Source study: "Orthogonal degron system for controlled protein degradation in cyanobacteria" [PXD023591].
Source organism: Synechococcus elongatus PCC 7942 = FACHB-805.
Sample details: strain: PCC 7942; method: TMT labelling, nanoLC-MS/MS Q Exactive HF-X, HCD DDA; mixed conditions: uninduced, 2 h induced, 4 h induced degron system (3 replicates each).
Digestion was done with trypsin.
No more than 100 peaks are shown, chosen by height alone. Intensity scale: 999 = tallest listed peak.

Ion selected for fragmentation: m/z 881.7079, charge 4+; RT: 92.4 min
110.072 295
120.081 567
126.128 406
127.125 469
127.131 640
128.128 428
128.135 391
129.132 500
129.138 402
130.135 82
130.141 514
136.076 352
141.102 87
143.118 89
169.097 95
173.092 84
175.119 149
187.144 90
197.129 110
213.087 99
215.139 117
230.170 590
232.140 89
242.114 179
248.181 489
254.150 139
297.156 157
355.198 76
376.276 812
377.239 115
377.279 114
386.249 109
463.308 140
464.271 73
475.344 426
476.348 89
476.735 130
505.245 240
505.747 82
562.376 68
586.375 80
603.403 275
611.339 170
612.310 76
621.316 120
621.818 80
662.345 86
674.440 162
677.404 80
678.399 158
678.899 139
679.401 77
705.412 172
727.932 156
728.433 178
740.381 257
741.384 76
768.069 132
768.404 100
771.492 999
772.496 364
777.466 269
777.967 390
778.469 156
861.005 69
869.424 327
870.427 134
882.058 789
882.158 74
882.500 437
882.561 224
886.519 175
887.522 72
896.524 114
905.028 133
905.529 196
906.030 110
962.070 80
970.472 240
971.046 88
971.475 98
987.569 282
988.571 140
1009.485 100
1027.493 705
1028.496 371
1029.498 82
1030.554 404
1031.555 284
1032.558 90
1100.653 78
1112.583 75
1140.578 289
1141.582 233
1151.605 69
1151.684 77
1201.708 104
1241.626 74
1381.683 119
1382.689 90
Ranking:
- [+229.1629]-FSFEETGITASFYGGSLNGQTITDPAQVK[+229.1629]: secure, 99%
Modified residues: a TMT 6/10/11-plex tag on the N-terminus and a TMT 6/10/11-plex tag on K29
Monoisotopic mass: 3522.7924 Da
Explained intensity: 64%
Bond coverage: 18 of 28
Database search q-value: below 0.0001
Protein match: Photosystem II CP47 reaction center protein (psbB, P31094)
Residues: 390-418
Species: Synechococcus elongatus
Measured neutral mass: 3522.802 Da
Residues the ladder does not order: A10-Q20
Annotation:
120.081	F immonium
126.128	reporter
127.125	reporter
127.131	reporter
128.128	reporter
128.135	reporter
129.132	reporter
129.138	reporter
130.135	reporter
130.141	reporter
136.076	Y immonium
141.102	int(PA-CO)
169.097	int(PA)
173.092	int(TA)
187.144	int(IT-CO)
197.129	int(IT-H2O)
213.087	int(DP)
215.139	int(IT)
230.170	intact tag
297.156	int(PAQ)
376.276	y1
377.239	b1
377.279	y1 iso1
386.249	y5++
464.271	b2
475.344	y2
476.348	y2 iso1
586.375	y3-NH3
603.403	y3
611.339	b3
674.440	y4
740.381	b4
741.384	b4 iso1
771.492	y5
772.496	y5 iso1
869.424	b5
870.427	b5 iso1
886.519	y6
887.522	y6 iso1
970.472	b6
971.475	b6 iso1
987.569	y7
988.571	y7 iso1
1009.485	b7-H2O
1027.493	b7
1028.496	b7 iso1
1029.498	b7 iso2
1100.653	y8
1112.583	a8
1140.578	b8
1141.582	b8 iso1
1201.708	y9
1241.626	b9
1381.683	b11-H2O
1382.689	b11-H2O iso1